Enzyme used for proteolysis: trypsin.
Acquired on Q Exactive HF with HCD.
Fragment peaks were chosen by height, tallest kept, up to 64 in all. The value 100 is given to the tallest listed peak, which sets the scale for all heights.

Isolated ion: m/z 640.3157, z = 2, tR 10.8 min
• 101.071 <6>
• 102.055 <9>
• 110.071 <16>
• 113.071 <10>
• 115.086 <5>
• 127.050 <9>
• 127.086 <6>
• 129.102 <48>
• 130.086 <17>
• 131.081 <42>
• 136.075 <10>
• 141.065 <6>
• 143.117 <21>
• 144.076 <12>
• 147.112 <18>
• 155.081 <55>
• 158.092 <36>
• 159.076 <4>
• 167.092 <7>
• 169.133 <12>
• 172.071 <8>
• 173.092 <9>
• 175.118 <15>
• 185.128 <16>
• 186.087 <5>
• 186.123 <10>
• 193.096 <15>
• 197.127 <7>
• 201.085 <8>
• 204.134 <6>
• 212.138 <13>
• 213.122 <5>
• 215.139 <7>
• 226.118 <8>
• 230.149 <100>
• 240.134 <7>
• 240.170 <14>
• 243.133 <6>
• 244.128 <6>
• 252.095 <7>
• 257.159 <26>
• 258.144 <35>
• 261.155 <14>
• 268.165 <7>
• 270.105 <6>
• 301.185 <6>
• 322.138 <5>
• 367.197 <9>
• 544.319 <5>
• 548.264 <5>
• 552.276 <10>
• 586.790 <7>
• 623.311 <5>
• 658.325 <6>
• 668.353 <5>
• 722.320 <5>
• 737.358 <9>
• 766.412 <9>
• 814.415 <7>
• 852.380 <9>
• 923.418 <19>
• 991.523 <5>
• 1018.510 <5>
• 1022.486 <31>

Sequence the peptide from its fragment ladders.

Taking the precursor at m/z 640.3157 with its charge of 2+, we get a neutral mass of 1278.617 Da.

Take water plus a proton (19.018) as the start and read the y series from the C-terminus:
y1 147.112: +128.094 = K
y3 367.197: +220.085 = possibly G + Y (order not shown)
y5 552.276: +185.079 = possibly A + N, or G + Q (order not shown)
y6 623.311: +71.035 = A
y7 737.358: +114.047 = N
y8 852.380: +115.022 = D
y9 923.418: +71.038 = A
y10 1022.486: +99.068 = V
End of the y ladder to MH+: 257.14 = possibly E + K, or R + T (order not shown)

b series, N-terminal residue first, counted from a proton (1.007):
b1 159.076: +158.069 = T with the terminal +57.02
b2 258.144: +99.068 = V

Reading, N- to C-terminus: (+57.02)-TVVADNA<gap 185.079><gap 220.085>K (unresolved stretches are given as masses).

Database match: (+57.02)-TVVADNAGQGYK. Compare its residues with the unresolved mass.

185.079: GQ, 185.080 by calculation
220.085: GY, 220.085 by calculation
Whole peptide: calculated 1278.620 Da, measured 1278.617.

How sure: 85%
Peak assignments:
| m/z | ion |
|---|---|
| 101.07 | imm(Q) |
| 129.10 | y1-H2O+ |
| 130.09 | y1-NH3+ |
| 131.08 | a1+ |
| 136.08 | imm(Y) |
| 147.11 | y1+ |
| 159.08 | b1+ |
| 230.15 | a2+ |
| 240.13 | b2-H2O+ |
| 258.14 | b2+ |
| 367.20 | y3+ |
| 552.28 | y5+ |
| 623.31 | y6+ |
| 737.36 | y7+ |
| 852.38 | y8+ |
| 923.42 | y9+ |
| 1022.49 | y10+ |